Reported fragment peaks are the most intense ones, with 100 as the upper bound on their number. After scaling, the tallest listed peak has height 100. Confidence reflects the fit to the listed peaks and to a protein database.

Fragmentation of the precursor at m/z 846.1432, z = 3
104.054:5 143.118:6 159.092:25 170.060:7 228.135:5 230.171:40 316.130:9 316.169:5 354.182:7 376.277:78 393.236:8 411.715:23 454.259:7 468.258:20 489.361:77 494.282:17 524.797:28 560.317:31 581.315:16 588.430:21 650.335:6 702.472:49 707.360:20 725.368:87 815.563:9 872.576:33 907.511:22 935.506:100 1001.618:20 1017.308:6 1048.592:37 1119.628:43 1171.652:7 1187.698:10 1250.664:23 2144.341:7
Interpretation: [+229.1629]-YTSSGPLLAMVWEGLNVIK[+229.1629]
Confidence: very high
Close rivals: -
Formula: C112[13C]8H192N24[15N]2O31S | Theoretical neutral mass: 2535.4177 Da | Error: -3.9 ppm | Matched intensity: 84% | Backbone bonds with an ion: 16 of 18 | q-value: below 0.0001 | Protein's organism: Danio rerio | Neutral mass: 2535.408 Da | Order not fixed by the main ion series: S4-G5, P6-L7
Peak assignments: 104.054: imm(M), 159.092: imm(W), 228.135: internal-LN, 230.171: whole tag, 316.130: internal-WE, 316.169: internal-LAM, 376.277: y1, 393.236: b1, 489.361: y2, 494.282: b2, 581.315: b3, 588.430: y3, 650.335: b4-H2O, 702.472: y4, 707.360: b5-H2O, 725.368: b5, 815.563: y5, 872.576: y6, 907.511: a7, 935.506: b7, 1001.618: y7, 1048.592: b8, 1119.628: b9, 1187.698: y8, 1250.664: b10

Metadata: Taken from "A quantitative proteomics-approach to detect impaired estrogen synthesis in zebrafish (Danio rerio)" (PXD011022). Sample species: Danio rerio. Sample conditions: material: testis; time: 21 days exposure. Proteolytic enzyme: trypsin. Spectra were acquired on Q Exactive.